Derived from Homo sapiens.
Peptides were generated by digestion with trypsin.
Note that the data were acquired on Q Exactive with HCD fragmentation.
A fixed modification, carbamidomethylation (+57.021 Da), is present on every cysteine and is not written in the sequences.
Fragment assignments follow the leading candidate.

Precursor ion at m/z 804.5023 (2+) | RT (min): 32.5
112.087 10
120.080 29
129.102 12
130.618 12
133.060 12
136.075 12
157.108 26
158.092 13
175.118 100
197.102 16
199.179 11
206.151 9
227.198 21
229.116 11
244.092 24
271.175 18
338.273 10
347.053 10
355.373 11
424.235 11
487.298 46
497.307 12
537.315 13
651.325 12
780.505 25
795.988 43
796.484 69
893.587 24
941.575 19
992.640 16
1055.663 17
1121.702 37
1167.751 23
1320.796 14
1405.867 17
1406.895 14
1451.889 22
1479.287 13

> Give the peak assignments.
y1+ = 175.118 | y4+ = 487.298 | y8+ = 941.575 | y10+ = 1167.751 | y13+ = 1451.889 | b7+ = 780.505 | b8+ = 893.587 | b10+ = 1121.702 | b12+ = 1320.796 | y1-H2O+ = 157.108 | y1-NH3+ = 158.092 | y2-NH3+ = 271.175 | b2-NH3+ = 197.102 | b5-NH3+ = 537.315 | precursor-NH3++ = 795.988 | int(VE) = 229.116 | imm(R-NH3) = 112.087 | precursor-NH3++ M+1 = 796.484

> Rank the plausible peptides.
RGQVLILLVEQALR
How sure: 99%

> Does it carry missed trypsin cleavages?
Count: 1. Location: after R1.

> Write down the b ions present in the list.
b7, b8, b10 and b12.

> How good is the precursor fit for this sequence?
Since the calculated m/z is 804.5014, the error works out to +1.1 ppm.